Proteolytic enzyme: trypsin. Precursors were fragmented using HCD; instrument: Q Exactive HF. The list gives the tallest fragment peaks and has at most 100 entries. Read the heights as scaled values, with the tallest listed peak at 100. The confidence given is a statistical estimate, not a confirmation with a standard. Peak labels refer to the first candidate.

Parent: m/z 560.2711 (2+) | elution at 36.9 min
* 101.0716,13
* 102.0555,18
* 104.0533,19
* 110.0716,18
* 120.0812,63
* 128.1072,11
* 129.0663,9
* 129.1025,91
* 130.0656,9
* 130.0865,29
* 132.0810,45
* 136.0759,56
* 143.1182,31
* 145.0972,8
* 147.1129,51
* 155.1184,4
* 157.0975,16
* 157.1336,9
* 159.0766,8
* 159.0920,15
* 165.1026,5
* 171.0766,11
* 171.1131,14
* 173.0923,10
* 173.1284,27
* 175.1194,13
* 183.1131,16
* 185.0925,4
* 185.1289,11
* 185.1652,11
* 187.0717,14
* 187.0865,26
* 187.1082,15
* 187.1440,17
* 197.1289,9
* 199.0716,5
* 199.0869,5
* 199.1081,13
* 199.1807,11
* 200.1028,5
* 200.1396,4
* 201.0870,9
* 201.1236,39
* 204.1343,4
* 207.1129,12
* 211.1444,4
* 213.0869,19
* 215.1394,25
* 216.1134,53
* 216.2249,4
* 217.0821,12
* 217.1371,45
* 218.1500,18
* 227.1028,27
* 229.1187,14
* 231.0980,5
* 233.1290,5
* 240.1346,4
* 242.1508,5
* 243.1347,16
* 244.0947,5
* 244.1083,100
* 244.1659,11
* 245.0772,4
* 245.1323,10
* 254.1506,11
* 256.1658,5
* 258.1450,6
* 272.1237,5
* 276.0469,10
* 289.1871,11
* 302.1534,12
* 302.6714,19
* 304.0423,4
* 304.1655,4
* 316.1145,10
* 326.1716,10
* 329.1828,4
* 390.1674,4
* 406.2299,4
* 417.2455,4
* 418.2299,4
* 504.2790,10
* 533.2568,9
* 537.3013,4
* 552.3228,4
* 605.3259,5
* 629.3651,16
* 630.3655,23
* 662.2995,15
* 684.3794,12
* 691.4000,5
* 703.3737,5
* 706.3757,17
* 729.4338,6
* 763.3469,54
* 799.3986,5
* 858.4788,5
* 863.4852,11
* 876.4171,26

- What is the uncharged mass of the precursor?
  1118.528 Da = 2 × (m/z − 1.00728).

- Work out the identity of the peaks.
  147.1129 = y1, 218.1500 = y2, 289.1871 = y3, 533.2568 = y5, 662.2995 = y6, 763.3469 = y7, 244.1083 = b2, 129.1025 = y1-H2O, 130.0865 = y1-NH3, 200.1396 = y2-H2O, 201.1236 = y2-NH3, 216.1134 = a2, 316.1145 = int(EDA), 102.0555 = immonium E, 159.0920 = immonium W

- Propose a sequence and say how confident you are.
  GWITEEDAAK
Confidence: confident

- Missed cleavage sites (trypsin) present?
  It has none.

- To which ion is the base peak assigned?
  Peak m/z 244.1083 -> b2: the first 2 residues (GW), charge 1+.